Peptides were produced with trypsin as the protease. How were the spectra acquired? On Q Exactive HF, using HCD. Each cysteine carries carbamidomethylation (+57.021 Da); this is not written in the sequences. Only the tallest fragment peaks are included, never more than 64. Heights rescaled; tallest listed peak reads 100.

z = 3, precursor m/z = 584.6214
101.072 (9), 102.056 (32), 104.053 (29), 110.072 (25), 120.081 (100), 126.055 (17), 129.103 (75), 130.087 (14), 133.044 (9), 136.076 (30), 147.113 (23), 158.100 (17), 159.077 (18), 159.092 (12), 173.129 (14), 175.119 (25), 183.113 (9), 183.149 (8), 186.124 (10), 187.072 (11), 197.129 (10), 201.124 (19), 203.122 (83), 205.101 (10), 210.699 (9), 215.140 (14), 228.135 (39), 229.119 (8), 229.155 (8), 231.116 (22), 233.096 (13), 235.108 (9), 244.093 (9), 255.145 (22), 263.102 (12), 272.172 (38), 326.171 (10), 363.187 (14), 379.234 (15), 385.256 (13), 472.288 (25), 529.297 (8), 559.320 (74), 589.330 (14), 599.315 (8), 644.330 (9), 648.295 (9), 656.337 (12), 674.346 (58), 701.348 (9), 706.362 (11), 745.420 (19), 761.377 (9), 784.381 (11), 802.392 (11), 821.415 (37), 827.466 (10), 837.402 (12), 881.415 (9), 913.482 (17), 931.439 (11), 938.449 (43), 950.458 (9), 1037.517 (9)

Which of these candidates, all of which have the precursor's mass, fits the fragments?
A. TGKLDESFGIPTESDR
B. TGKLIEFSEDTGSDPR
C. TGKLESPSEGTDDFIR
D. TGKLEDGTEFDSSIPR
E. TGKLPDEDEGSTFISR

D, peptide TGKLEDGTEFDSSIPR.

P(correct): 0.99
What each peak is:
imm(F) 120.081
y5 559.320
y6 674.346
y4-NH3 2+ 228.135
y2 272.172
y7 821.415
imm(E) 102.056
y1 175.119
y4 472.288
y2-NH3 255.145
int. SI 201.124
b2 159.077
int. SI-CO 173.129
y3 385.256
y6-H2O 656.337
int. FD 263.102
b9 931.439
b8-H2O 784.381
b8 802.392
int. GK 186.124
int. SI-H2O 183.113
int. FD-CO 235.108
b6 644.330
y8 950.458
b7 701.348
b5 529.297